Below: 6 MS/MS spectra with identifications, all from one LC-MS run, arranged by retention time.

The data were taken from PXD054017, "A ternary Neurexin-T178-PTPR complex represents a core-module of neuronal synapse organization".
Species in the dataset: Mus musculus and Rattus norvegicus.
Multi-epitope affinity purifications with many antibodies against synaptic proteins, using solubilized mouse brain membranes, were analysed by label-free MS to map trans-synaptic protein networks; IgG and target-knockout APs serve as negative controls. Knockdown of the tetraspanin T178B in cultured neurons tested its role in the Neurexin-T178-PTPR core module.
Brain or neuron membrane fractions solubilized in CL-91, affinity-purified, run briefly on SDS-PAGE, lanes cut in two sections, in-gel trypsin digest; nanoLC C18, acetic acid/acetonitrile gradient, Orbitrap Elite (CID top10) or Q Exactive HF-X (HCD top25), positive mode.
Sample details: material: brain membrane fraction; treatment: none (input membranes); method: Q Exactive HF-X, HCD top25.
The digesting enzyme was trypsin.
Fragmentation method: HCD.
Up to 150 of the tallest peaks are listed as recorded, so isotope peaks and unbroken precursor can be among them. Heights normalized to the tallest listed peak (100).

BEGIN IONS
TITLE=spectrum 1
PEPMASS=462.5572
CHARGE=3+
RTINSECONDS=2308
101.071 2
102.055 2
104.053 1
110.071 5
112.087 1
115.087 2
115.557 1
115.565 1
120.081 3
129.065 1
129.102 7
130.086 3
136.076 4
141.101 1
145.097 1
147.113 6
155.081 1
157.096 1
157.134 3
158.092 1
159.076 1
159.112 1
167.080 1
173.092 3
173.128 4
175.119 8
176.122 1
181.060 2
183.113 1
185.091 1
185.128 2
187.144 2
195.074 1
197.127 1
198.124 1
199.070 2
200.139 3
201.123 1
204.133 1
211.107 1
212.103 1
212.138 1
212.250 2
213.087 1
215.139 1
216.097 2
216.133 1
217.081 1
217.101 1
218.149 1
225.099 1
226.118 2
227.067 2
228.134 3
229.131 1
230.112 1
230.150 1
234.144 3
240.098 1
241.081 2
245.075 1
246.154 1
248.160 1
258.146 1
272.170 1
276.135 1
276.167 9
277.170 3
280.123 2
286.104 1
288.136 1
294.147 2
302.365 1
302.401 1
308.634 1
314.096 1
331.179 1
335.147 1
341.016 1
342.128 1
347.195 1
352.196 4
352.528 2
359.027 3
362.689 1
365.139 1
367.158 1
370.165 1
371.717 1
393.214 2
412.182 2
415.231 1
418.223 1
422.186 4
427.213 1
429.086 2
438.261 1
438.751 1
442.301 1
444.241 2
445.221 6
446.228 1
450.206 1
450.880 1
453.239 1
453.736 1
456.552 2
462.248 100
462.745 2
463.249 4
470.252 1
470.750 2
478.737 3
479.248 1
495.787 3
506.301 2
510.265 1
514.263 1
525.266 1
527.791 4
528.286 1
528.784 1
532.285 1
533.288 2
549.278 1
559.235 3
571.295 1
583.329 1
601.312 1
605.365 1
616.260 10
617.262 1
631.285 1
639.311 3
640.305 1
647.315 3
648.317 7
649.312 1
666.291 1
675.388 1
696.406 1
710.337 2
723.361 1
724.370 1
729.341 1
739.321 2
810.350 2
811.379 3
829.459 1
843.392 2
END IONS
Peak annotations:
- y1 +R, 175.119
- y2 +C[+57.0215], 335.147
- y3 +S, 422.186
- y4 +H, 559.235
- y4++, 280.123
- y5 +G, 616.260
- y5++, 308.634
- y6 +I, 729.341
- y7 +N, 843.392
- y8++ +I, 478.737
- y9++ +A, 514.263
- y1-NH3, 158.092
- b2-H2O, 240.098
- b2-NH3, 241.081
- b3-NH3, 342.128
- b4-H2O, 412.182
- b5-H2O, 525.266
- b6-H2O, 639.311
- b6-NH3, 640.305
- a1, 101.071
- a2, 230.112
- parent-H2O+++, 456.552
- Imm-E, 102.055
- Imm-H, 110.071
- Imm-R-NH3, 112.087
- y1 13C, 176.122
- y5 13C, 617.262
Top hit: QETAINIGHSC[+57.0215]R
Posterior probability: 99%
Next best: n/a

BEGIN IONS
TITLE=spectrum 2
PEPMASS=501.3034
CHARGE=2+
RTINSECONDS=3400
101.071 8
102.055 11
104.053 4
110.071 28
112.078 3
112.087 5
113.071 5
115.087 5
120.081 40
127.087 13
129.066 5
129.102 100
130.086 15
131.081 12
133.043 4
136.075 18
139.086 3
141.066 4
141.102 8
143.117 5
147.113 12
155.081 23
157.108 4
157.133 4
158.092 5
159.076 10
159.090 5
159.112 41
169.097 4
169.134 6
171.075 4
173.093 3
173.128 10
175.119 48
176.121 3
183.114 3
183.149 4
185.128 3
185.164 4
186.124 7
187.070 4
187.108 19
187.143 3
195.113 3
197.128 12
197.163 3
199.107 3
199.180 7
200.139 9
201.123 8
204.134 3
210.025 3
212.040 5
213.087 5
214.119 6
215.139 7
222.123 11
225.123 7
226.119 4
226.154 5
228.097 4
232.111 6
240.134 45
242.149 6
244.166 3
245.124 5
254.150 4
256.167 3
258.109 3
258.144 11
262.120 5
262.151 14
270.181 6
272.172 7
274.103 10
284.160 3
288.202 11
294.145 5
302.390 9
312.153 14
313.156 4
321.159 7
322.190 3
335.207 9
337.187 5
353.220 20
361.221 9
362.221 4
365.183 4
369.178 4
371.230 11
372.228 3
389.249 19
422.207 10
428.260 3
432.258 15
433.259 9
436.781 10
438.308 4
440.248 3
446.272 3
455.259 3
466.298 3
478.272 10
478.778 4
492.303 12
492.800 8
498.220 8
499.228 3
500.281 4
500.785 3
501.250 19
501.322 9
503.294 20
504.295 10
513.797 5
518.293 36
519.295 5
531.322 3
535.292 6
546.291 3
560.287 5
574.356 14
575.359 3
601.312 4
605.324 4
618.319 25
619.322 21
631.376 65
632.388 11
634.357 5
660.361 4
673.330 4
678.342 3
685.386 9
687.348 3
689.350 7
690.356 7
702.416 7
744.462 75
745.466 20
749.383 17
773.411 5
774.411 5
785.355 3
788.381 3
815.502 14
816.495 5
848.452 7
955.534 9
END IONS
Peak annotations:
- y1 +R, 175.119
- y2 +L, 288.202
- y3 +T, 389.249
- y4 +E, 518.293
- y5 +L, 631.376
- y6 +L, 744.462
- y7++ +K, 436.781
- b2 +EK, 258.144
- b3 +L, 371.230
- y1-H2O, 157.108
- y1-NH3, 158.092
- y3-NH3, 372.228
- y4-H2O, 500.281
- b2-H2O, 240.134
- b3-H2O, 353.220
- b4-H2O, 466.298
- a1, 102.055
- Imm-R-NH3, 112.087
- y1 13C, 176.121
- y4 13C, 519.295
- y5 13C, 632.388
- y6 13C, 745.466
Top hit: EKLLETLR
Posterior probability: 99%
Next best: n/a

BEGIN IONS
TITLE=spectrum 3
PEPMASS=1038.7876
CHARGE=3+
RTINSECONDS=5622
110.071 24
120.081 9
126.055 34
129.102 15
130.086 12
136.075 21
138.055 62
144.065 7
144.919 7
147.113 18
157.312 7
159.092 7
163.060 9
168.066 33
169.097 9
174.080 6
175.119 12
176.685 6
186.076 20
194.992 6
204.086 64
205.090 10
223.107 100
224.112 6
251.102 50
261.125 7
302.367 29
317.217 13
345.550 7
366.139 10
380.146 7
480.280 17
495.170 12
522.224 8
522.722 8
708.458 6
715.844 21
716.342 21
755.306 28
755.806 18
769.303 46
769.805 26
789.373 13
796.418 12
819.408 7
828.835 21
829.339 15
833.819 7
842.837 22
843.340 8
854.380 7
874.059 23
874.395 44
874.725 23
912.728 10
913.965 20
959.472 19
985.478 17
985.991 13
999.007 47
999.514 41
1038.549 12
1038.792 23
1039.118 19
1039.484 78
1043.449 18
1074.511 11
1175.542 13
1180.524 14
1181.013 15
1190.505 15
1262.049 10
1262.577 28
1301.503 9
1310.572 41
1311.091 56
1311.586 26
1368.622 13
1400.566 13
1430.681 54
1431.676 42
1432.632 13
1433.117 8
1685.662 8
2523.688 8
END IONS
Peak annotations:
- y1 +K, 147.113
- y3 +GL, 317.217
- y4 +Y, 480.280
- y7 +STQ, 796.418
- y8 +Y, 959.472
- y9 +D, 1074.511
- y10 +T, 1175.542
- y11 +S, 1262.577
- y13 +PA, 1430.681
- y13++, 715.844
- y14++ +F, 789.373
- y17++ +RVH, 985.478
- y20++ +C[+57.0215]DD, 1180.524
- y21++ +Y, 1262.049
- y22++ +P, 1310.572
- y24++ +ED, 1432.632
- b2 +SY, 251.102
- b3 +E, 380.146
- b4 +D, 495.170
- b11, 1400.566
- b12++ +H, 769.303
- b13++ +F, 842.837
- y1-H2O, 129.102
- y1-NH3, 130.086
- b13-H2O++, 833.819
- a2, 223.107
- parent+++, 1038.792
- internal-PA, 169.097
- internal-PY, 261.125
- Imm-H, 110.071
- Imm-F, 120.081
- Imm-Y, 136.075
- a2 13C, 224.112
- y13++ 13C, 716.342
- b12++ 13C, 769.805
- b13++ 13C, 843.340
- y17++ 13C, 985.991
- parent+++ 13C, 1039.118
- y20++ 13C, 1181.013
- y22++ 13C, 1311.091
- y22++ 13C2, 1311.586
- y13 13C, 1431.676
- y24++ 13C, 1433.117
Top hit: SYEDPYC[+57.0215]DDRVHFPASTDYSTQYGLK
Posterior probability: 99%
Next best: n/a

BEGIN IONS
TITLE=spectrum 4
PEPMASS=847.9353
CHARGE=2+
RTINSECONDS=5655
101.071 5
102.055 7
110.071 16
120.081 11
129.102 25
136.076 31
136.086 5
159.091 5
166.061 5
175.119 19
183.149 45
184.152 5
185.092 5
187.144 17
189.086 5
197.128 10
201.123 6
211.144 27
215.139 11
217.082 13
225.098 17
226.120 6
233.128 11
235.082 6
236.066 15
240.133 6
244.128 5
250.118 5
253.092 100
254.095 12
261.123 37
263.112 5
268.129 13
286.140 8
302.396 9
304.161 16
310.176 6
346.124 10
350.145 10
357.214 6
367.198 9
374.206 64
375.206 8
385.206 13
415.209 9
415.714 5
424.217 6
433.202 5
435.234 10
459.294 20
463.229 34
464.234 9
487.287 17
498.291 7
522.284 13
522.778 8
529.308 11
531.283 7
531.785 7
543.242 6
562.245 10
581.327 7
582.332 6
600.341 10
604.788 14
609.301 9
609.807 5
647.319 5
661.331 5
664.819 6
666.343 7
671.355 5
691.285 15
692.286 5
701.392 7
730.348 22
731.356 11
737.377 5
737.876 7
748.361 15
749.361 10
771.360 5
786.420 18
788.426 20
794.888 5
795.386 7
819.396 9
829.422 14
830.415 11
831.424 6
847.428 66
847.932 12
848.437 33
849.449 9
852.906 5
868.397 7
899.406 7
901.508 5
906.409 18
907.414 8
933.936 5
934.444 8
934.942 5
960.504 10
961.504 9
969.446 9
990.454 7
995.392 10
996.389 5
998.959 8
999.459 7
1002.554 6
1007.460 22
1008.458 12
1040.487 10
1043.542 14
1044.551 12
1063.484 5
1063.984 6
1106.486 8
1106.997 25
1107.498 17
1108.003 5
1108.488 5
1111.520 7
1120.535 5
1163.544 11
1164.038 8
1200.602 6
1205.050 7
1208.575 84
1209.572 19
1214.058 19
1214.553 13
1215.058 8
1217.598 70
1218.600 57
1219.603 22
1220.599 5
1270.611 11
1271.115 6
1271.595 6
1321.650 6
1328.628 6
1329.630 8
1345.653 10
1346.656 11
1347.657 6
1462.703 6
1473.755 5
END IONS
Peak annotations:
- y2 +YK, 310.176
- y5 +VEQ, 666.343
- y7 +SD, 868.397
- y8 +T, 969.446
- y9 +A, 1040.487
- y10 +A, 1111.520
- y11 +P, 1208.575
- y11++, 604.788
- y12 +L, 1321.650
- y12++, 661.331
- b2 +IP, 211.144
- b3 +Y, 374.206
- b4 +L, 487.287
- y1-H2O, 129.102
- a2, 183.149
- a4, 459.294
- parent++, 847.932
- internal-AAT-H2O, 226.120
- internal-PAA, 240.133
- internal-AAT, 244.128
- internal-PAATSD, 543.242
- Imm-Q, 101.071
- Imm-E, 102.055
- Imm-Y, 136.076
- a2 13C, 184.152
- b3 13C, 375.206
- y11 13C, 1209.572
Top hit: IPYLPAATSDVEQYK
Posterior probability: 99%
Next best: n/a
Probable second peptide in the scan: DHPIPSTVITISEEYDDKQPLTSKEEEER (4+, m/z 847.16): y1 175.119, b2 253.092, y2 304.161, b3 350.145, y3 433.202, b4 463.229, y4 562.245, b6 647.319, y5 691.285, b7 748.361, b8 847.428, y7 906.409, b9 960.504, y8 1007.460, y9 1120.535, y10 1217.598, y11 1345.653, y12 1473.755

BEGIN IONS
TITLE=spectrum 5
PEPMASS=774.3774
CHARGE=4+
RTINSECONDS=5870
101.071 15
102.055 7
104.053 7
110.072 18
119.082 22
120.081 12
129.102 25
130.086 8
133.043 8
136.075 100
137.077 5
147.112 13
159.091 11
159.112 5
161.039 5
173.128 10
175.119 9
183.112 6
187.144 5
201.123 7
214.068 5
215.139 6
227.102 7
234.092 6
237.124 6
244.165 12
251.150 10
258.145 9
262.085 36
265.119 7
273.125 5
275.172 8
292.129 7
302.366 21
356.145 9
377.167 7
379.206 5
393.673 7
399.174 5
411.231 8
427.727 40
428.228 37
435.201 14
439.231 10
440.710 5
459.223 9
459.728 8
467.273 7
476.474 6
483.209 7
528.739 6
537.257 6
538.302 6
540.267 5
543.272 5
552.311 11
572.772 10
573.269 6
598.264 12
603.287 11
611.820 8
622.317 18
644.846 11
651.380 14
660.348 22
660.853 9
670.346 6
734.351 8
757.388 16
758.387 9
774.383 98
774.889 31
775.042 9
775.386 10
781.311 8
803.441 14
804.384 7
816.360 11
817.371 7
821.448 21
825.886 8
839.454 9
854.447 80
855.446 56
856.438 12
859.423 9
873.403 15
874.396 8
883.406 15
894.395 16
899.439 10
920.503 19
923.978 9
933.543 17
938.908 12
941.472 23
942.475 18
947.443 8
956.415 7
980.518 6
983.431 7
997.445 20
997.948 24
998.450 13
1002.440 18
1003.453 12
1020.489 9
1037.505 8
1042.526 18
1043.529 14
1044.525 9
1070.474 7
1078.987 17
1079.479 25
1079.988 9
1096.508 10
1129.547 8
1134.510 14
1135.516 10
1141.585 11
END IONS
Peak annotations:
- y1 +K, 147.112
- y2 +Q, 275.172
- y3 +C[+57.0215], 435.201
- y4 +Y, 598.264
- y6 +FQ, 873.403
- y8 +NF, 1134.510
- y15++, 997.445
- y16++ +Y, 1078.987
- b2 +IS, 201.123
- b4 +TH, 439.231
- b5 +L, 552.311
- b6 +V, 651.380
- b8 +ST, 839.454
- y1-H2O, 129.102
- y1-NH3, 130.086
- y2-NH3, 258.145
- y16-NH3++, 1070.474
- b2-H2O, 183.112
- b8-H2O, 821.448
- b8-H2O++, 411.231
- b9-H2O, 920.503
- a2, 173.128
- parent++++, 774.383
- internal-QHL, 379.206
- Imm-Q, 101.071
- Imm-H, 110.072
- Imm-F, 120.081
- Imm-C(cam), 133.043
- Imm-Y, 136.075
- Imm-Y 13C, 137.077
- y6 13C, 874.396
- y15++ 13C, 997.948
- y15++ 13C2, 998.450
- y16++ 13C, 1079.479
- y16++ 13C2, 1079.988
- y8 13C, 1135.516
Top hit: ISTHLVSTVYTQDQHLHNFFQYC[+57.0215]QK
Posterior probability: 99%
Next best: n/a
Probable second peptide in the scan: NHFPGEAETLYNSLEPSYQK (3+, m/z 775.37): b3 399.174, y5 622.317, b9 983.431, b10 1096.508

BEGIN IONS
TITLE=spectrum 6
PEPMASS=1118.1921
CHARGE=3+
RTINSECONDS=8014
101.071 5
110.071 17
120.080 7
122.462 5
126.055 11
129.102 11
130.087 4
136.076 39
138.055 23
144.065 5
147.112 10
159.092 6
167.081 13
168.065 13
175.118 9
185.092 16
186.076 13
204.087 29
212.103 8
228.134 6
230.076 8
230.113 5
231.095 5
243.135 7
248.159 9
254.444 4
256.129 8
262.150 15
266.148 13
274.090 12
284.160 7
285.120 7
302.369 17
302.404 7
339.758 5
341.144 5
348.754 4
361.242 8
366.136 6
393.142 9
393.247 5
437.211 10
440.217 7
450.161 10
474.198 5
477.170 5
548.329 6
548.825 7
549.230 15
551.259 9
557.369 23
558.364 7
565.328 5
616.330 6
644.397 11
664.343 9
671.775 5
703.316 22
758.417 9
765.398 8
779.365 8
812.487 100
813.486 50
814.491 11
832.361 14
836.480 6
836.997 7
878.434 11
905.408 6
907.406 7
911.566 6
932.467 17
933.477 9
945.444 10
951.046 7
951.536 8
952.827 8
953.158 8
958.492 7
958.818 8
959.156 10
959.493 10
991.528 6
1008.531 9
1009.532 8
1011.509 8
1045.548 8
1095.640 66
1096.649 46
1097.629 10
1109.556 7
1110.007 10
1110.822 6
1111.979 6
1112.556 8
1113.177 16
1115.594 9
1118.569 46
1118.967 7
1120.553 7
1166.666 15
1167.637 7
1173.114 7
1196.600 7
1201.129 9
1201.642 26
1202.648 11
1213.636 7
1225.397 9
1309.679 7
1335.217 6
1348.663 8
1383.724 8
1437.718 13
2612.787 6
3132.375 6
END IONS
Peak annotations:
- y1 +K, 147.112
- y2 +T, 248.159
- y3 +L, 361.242
- y5 +PV, 557.369
- y6 +S, 644.397
- y8 +PA, 812.487
- y9 +V, 911.566
- y11 +PS, 1095.640
- y11++, 548.329
- y12 +A, 1166.666
- y14 +GC[+57.0215], 1383.724
- b2 +ND, 230.076
- b3 +Y, 393.142
- b4 +G, 450.161
- b5 +V, 549.230
- y1-H2O, 129.102
- y1-NH3, 130.087
- y13-NH3, 1309.679
- internal-APS, 256.129
- internal-PSV-H2O, 266.148
- internal-PSV, 284.160
- internal-LYY, 440.217
- internal-PASPVL, 565.328
- Imm-F, 120.080
- Imm-Y, 136.076
- y11++ 13C, 548.825
- y5 13C, 558.364
- y8 13C, 813.486
- y8 13C2, 814.491
- y11 13C, 1096.649
Top hit: NDYGVSDFSEEVLYYTSGC[+57.0215]APSVPASPVLTK
Posterior probability: 90%
Next best: n/a